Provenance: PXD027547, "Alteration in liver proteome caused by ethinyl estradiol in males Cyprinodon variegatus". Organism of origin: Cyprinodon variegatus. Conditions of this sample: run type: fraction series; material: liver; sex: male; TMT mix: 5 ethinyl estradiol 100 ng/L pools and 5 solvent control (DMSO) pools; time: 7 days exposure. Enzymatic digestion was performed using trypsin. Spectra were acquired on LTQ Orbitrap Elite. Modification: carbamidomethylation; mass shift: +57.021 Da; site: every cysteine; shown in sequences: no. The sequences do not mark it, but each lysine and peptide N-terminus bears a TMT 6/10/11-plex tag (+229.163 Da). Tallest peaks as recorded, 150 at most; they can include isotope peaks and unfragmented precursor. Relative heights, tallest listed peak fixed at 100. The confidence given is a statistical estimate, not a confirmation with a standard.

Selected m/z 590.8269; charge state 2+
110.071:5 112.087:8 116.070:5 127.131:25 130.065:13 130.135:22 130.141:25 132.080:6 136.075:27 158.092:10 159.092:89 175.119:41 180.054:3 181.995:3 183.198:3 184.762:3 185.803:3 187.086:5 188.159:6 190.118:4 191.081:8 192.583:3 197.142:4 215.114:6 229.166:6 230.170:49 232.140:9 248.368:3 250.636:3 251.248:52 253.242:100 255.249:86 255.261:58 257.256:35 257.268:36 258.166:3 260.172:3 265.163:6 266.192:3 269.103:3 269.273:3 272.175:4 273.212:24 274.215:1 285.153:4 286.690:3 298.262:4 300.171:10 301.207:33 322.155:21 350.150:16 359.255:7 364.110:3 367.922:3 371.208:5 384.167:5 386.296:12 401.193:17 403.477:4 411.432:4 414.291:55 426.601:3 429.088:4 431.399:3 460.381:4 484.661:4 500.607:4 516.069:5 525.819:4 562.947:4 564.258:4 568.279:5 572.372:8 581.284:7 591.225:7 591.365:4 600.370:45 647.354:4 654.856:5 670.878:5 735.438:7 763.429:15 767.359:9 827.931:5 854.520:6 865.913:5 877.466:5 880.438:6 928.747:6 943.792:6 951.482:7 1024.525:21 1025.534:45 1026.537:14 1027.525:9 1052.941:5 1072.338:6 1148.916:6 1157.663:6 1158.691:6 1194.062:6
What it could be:
1. AIWYWGR	very high, 99%
Modifications: only the fixed ones
Molecular formula: C56[13C]4H82N13[15N]O11
Monoisotopic mass: 1179.6392 Da
Precursor mass error: +0.0 ppm
Bond coverage: 6 of 6
From protein: Aldehyde dehydrogenase 16 family, member A1 (A0A3Q2FW60)
Fragment assignments: 159.092 imm. W | 414.291 b2+ | 230.170 cleaved tag | 600.370 b3+ | 175.119 y1+ | 301.207 b1+ | 136.075 imm. Y | 130.141 reporter ion | 127.131 reporter ion | 273.212 a1+ | 130.135 reporter ion | 401.193 y3-NH3+ | 763.429 b4+ | 386.296 a2+ | 158.092 y1-NH3+ | 767.359 y5+ | 232.140 y2+ | 572.372 a3+ | 112.087 imm. R-NH3 | 735.438 a4+ | 581.284 y4+ | 880.438 y6+ | 215.114 y2-NH3+ | 564.258 y4-NH3+ | 274.215 a1+ isotope